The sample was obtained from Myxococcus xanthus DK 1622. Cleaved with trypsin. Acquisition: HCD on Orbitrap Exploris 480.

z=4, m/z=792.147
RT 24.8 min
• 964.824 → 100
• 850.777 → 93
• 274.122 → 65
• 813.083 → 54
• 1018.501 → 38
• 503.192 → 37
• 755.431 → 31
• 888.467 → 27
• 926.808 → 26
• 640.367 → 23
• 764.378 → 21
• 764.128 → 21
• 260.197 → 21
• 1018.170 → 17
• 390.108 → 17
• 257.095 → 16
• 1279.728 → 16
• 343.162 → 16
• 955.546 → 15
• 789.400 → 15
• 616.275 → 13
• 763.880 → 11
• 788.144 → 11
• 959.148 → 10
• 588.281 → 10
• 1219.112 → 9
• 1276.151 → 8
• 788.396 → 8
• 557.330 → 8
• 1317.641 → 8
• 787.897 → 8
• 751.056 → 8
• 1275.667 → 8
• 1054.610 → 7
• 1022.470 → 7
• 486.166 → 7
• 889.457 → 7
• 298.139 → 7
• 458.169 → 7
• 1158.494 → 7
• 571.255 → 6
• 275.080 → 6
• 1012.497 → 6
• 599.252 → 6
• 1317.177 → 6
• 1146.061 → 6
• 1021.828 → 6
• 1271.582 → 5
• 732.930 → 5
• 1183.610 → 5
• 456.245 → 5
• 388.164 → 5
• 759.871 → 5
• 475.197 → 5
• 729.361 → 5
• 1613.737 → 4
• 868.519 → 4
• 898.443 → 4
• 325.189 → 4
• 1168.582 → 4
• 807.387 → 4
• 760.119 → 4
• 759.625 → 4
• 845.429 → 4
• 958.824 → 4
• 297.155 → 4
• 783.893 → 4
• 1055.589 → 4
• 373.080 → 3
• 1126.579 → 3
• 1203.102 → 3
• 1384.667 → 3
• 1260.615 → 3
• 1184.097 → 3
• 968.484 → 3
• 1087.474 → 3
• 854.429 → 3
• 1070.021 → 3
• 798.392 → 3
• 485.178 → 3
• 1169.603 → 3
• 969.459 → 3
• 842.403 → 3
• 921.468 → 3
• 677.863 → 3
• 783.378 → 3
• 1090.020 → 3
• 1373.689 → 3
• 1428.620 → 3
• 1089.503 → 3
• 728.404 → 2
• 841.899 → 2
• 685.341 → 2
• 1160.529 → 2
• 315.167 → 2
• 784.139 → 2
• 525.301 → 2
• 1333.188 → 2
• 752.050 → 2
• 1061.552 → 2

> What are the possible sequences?
LC[Carbamidomethyl]NDIIADENEREEGKPQVSLPTPAEIK - 0.99

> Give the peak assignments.
y2+ at 260.197; b2+ at 274.122; int C[Carbamidomethyl]N at 275.080; int EGK-H2O at 297.155; int PAE at 298.139; int EGK at 315.167; int PQV at 325.189; int NDI at 343.162; b3+ at 388.164; int C[Carbamidomethyl]ND at 390.108; int NDII at 456.245; a4+ at 475.197; b4-H2O+ at 485.178; b4-NH3+ at 486.166; b4+ at 503.192; int PQVSL at 525.301; y5+ at 557.330; a5+ at 588.281; b5-NH3+ at 599.252; b5+ at 616.275; y12++ at 640.367; b6+ at 729.361; y14++ at 732.930; y20+++ at 751.056; y7+ at 755.431; y27++++ at 763.880; y27++++ iso1 at 764.128; y27++++ iso2 at 764.378; b7-NH3+ at 783.378; parent-NH3++++ at 787.897; parent-NH3++++ iso1 at 788.144; parent-NH3++++ iso2 at 788.396; y21+++ at 789.400; y22+++ at 813.083; y23+++ at 850.777; y8+ at 868.519; y24+++ at 888.467; y25+++ at 926.808; y9+ at 955.546; y26+++ at 964.824; b26+++ at 969.459; y27+++ at 1018.170; y27+++ iso1 at 1018.501; y10+ at 1054.610; y19++ at 1061.552; y22++ at 1219.112; y23++ at 1275.667; y12+ at 1279.728